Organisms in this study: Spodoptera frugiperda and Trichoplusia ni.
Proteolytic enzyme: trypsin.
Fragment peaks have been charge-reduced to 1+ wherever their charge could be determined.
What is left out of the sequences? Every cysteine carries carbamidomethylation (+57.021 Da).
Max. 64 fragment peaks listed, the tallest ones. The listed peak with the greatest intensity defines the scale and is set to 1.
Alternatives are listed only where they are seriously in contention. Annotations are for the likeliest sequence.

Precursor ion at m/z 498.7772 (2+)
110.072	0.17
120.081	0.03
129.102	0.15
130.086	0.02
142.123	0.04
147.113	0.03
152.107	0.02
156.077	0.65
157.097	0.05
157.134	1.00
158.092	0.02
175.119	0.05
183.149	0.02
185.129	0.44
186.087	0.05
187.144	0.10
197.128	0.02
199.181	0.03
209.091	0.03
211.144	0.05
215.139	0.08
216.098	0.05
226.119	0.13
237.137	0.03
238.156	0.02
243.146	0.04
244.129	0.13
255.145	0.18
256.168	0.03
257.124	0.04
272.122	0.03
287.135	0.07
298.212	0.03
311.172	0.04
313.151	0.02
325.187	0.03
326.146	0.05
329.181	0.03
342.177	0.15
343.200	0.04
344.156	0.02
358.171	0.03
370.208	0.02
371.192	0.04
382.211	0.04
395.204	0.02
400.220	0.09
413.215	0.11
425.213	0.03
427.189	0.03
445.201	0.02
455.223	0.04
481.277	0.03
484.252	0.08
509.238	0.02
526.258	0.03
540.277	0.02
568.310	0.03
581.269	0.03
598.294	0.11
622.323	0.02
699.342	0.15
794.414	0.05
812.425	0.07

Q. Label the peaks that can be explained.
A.
* 110.072 = immonium H
* 156.077 = y1
* 157.134 = a2
* 158.092 = NA-28 internal
* 185.129 = b2
* 186.087 = NA internal
* 187.144 = LT-28 internal
* 197.128 = LT-18 internal
* 215.139 = LT internal
* 216.098 = TN internal
* 237.137 = y2-18
* 255.145 = y2
* 257.124 = NAA internal
* 287.135 = TNA internal
* 298.212 = b3
* 311.172 = LTN-18 internal
* 329.181 = LTN internal
* 342.177 = y3
* 344.156 = NAAS internal
* 358.171 = TNAA internal
* 395.204 = y4-18
* 400.220 = LTNA internal
* 413.215 = y4
* 484.252 = y5
* 581.269 = y6-17
* 598.294 = y6
* 699.342 = y7
* 794.414 = y8-18
* 812.425 = y8

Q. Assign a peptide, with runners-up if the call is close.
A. AILTNAASVH
Reliability: firm, 99%